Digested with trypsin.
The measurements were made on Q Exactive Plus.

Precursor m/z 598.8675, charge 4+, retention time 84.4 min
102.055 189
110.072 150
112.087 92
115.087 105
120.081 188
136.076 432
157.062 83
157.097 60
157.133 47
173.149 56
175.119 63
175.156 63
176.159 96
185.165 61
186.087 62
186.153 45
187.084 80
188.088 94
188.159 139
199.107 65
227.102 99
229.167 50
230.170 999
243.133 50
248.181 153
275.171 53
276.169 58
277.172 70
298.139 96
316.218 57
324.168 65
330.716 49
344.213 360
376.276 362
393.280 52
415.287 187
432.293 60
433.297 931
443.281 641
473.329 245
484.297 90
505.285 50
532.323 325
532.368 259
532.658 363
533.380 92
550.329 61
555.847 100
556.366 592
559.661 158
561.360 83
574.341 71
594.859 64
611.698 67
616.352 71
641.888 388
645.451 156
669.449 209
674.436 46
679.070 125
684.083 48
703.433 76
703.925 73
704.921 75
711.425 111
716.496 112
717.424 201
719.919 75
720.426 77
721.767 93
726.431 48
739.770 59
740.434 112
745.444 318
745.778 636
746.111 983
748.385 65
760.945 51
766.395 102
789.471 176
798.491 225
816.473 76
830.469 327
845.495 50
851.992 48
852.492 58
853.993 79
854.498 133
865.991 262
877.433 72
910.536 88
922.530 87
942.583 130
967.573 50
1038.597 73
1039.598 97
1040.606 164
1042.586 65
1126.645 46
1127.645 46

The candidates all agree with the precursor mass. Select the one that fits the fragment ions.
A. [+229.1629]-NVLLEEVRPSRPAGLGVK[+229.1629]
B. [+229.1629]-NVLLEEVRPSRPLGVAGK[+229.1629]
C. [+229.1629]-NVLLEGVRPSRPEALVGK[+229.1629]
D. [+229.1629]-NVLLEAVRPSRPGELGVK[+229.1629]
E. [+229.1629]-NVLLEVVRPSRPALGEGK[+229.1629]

The answer is C, [+229.1629]-NVLLEGVRPSRPEALVGK[+229.1629]. b and y ions matched in the spectrum: 9 for A, 9 for B, 15 for C, 9 for D and 8 for E.

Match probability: 0.99
What each peak is: E immonium 102.055, R-NH3 immonium 112.087, int GV 157.097, int PE-CO 199.107, int PE 227.102, intact tag 230.170, int LE 243.133, int PEA 298.139, a1 316.218, b1 344.213, y1 376.276, a2 415.287, y2 433.297, b2 443.281, b11+++ 484.297, y13+++ 532.323, y3 532.368, y13+++ iso1 532.658, b8++ 555.847, b3 556.366, b13+++ 559.661, y10++ 641.888, y4 645.451, b4 669.449, y11-NH3++ 711.425, b11-NH3++ 717.424, y13-NH3++ 789.471, b5 798.491, b13-NH3++ 830.469, y14-NH3++ 853.993, y14-NH3++ iso1 854.498, b14-NH3++ 865.991, y15-NH3++ 910.536, b15-NH3++ 922.530, y7 942.583
Another precursor seems to contribute: [+229.1629]-SSTFNLNQLQGK[+229.1629], 3+, precursor 599.01. Ions: b3 505.285, y3 561.360, y4 674.436, b5 766.395